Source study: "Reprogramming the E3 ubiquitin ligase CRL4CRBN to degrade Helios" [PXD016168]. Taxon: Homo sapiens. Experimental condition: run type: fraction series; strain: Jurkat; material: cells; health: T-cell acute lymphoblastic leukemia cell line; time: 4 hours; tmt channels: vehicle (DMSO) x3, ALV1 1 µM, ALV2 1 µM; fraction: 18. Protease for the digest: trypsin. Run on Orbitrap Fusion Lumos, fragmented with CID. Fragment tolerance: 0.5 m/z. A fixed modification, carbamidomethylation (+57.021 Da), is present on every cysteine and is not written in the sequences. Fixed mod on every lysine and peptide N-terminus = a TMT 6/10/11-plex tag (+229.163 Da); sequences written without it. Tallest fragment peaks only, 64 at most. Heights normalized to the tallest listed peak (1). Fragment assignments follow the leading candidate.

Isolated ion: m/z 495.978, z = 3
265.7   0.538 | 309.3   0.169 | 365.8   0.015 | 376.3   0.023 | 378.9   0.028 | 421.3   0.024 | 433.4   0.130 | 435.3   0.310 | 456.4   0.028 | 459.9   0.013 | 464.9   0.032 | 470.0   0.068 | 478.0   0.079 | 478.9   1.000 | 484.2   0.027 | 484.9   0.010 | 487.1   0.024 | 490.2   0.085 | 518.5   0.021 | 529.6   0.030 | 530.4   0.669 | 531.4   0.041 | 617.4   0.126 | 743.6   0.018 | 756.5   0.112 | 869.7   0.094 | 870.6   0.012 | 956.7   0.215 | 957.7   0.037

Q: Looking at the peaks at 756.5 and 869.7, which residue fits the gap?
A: The separation is 113.2, consistent with leucine or isoleucine (L/I) at residue mass 113.1.

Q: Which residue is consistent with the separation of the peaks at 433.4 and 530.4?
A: The interval measures 97.0 and matches proline (P), residue mass 97.1.

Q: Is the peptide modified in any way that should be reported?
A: Modifications to report: none.

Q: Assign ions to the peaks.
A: 376.3 (y1); 433.4 (y2); 530.4 (y3); 265.7 (y3^2); 617.4 (y4); 309.3 (y4^2); 529.6 (b2); 756.5 (b4); 378.9 (b4^2); 869.7 (b5); 435.3 (b5^2); 956.7 (b6); 478.9 (b6^2); 470.0 (b6-H2O^2); 518.5 (b7-H2O^2); 490.2 (p-H2O^3); 531.4 (y3 isotope); 870.6 (b5 isotope)

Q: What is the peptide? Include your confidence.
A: LWLNISPGK
Confidence: firm

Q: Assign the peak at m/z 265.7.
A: m/z 265.7, ion y3^2, the last 3 residues (PGK), charge 2+.

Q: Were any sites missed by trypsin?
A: Missed sites: 0.